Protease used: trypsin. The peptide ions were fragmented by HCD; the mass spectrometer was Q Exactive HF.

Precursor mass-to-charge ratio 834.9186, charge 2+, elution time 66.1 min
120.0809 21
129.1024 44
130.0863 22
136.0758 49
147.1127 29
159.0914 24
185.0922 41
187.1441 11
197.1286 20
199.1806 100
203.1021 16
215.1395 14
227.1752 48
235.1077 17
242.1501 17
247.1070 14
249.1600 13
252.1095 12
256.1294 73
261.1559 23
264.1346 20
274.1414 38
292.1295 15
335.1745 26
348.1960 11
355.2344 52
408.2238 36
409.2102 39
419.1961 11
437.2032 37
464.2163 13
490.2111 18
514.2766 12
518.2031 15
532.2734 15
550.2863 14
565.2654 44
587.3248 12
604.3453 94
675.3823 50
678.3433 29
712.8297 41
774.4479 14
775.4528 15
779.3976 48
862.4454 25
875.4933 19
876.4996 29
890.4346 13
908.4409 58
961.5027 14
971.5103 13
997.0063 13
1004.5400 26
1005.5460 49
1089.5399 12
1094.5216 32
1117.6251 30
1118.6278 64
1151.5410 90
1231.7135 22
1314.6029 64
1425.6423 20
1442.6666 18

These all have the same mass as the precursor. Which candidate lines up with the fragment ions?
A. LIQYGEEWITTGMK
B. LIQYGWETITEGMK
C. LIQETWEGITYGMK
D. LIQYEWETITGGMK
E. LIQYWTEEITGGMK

LIQYGWETITEGMK, candidate B.

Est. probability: 0.99
Fragment ions: 129.1024 = y1-H2O, 130.0863 = y1-NH3, 136.0758 = immonium Y, 147.1127 = y1, 159.0914 = immonium W, 187.1441 = TI-CO internal, 197.1286 = TI-H2O internal, 199.1806 = a2, 215.1395 = TI internal, 227.1752 = b2, 242.1501 = IQ internal, 264.1346 = QY-CO internal, 292.1295 = QY internal, 335.1745 = y3, 355.2344 = b3, 464.2163 = y4, 565.2654 = y5, 678.3433 = y6, 712.8297 = y12-H2O²⁺, 779.3976 = y7, 862.4454 = a7, 890.4346 = b7, 908.4409 = y8, 1094.5216 = y9, 1151.5410 = y10, 1314.6029 = y11, 1425.6423 = y12-NH3, 1442.6666 = y12
Probably mixed in: TTAYIIETVAPVFNK [z=2] - 203.1021 = b2, 261.1559 = y2, 274.1414 = b3, 408.2238 = y3, 437.2032 = b4, 550.2863 = b5, 604.3453 = y5, 675.3823 = y6, 774.4479 = y7, 875.4933 = y8, 1004.5400 = y9, 1117.6251 = y10